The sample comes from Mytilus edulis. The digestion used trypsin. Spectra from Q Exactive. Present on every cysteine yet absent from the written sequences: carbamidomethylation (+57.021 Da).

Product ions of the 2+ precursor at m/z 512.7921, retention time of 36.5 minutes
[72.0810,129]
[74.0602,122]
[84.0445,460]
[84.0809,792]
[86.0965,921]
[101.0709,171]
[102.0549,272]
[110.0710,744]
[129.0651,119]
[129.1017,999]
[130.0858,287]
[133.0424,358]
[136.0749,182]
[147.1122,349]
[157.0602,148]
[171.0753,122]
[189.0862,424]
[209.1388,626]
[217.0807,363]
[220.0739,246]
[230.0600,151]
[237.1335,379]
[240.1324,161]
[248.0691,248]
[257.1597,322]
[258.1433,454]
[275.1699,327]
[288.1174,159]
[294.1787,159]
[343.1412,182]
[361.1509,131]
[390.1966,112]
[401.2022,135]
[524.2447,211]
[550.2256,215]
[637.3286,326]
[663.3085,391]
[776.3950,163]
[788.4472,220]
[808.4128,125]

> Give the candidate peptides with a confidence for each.
HVATDLIQK (secure)

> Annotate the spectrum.
147.11: y(1) +K; 275.17: y(2) +Q; 788.45: y(7); 237.13: b(2) +HV; 524.24: b(5) +ATD; 637.33: b(6) +L; 129.10: y(1)-H2O; 130.09: y(1)-NH3; 257.16: y(2)-H2O; 258.14: y(2)-NH3; 209.14: a(2); 189.09: TD-CO internal; 217.08: TD internal; 288.12: ATD internal; 401.20: ATDL internal; 72.08: immonium V; 74.06: immonium T; 84.04: immonium Q-NH3; 84.08: immonium K-NH3; 86.10: immonium L/I; 101.07: immonium Q; 110.07: immonium H

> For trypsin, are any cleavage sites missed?
No, none.

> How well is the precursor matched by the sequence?
theoretical_mz=512.7929; error=-1.6 ppm.